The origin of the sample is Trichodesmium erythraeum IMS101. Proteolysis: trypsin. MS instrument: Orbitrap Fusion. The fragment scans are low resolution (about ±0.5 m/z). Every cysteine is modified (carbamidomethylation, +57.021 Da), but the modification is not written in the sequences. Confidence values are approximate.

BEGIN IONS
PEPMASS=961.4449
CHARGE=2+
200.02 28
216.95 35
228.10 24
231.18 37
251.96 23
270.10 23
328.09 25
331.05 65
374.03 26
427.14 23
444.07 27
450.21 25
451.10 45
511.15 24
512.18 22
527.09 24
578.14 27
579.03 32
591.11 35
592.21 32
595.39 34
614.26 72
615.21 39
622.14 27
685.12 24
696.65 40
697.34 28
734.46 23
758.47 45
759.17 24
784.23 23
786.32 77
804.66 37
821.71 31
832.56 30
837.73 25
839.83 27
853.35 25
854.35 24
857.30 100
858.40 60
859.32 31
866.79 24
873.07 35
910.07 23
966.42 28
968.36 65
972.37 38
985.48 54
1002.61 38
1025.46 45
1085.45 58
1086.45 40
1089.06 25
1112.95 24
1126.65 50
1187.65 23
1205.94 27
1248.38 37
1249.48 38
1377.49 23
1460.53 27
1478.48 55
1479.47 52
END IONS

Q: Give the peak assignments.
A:
451.10  y3
614.26  y4
786.32  y6
857.30  y7
972.37  y8
1085.45  y9
1248.38  y10
1377.49  y11
1478.48  y12
853.35  y14²⁺
216.95  b2
331.05  b3
444.07  b4
270.10  y2-H2O
1460.53  y12-H2O
427.14  b4-NH3
527.09  b5-H2O
858.40  y7 13C
1086.45  y9 13C
1479.47  y12 13C

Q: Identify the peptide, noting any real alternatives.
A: SENITEYLDAGDYYLR
P(correct): 99%

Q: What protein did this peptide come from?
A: Peptidase-like (Tery_1461, Q115S3), residues 189 to 204.

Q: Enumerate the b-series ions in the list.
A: b2, b3 and b4.

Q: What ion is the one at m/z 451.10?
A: For m/z 451.10, the assignment is y3: the last 3 residues (YLR), charge 1+.